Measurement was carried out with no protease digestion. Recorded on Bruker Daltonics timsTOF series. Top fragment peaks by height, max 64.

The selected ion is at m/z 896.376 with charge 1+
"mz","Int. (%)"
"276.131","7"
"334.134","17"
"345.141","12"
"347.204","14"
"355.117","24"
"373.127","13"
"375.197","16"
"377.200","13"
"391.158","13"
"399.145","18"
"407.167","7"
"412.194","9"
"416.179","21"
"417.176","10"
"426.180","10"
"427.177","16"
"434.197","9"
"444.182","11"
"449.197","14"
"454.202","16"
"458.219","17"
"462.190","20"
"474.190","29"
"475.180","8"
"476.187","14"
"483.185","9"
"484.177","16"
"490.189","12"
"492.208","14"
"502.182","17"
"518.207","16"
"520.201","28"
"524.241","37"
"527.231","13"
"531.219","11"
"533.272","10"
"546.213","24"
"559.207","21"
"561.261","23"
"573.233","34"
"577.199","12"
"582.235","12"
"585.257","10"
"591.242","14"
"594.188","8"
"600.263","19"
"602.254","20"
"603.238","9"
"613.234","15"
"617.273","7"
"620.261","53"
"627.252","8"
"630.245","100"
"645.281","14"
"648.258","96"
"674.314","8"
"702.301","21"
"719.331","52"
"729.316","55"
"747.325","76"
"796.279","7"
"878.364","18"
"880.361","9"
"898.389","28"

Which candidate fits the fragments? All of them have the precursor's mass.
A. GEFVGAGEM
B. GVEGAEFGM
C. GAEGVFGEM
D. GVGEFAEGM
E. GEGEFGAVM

Selected: E, GEGEFGAVM.

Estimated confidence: very high
Ion assignments: 630.245 -> b7-H2O, 648.258 -> b7, 747.325 -> b8, 729.316 -> b8-H2O, 620.261 -> a7, 719.331 -> a8, 524.241 -> y5, 520.201 -> b5, 355.117 -> b4-H2O, 559.207 -> b6-H2O, 878.364 -> p-H2O, 334.134 -> GEF internal, 502.182 -> b5-H2O, 375.197 -> FGAV internal, 492.208 -> a5, 391.158 -> GEFG internal, 373.127 -> b4, 377.200 -> y4, 345.141 -> a4, 577.199 -> b6, 276.131 -> FGA internal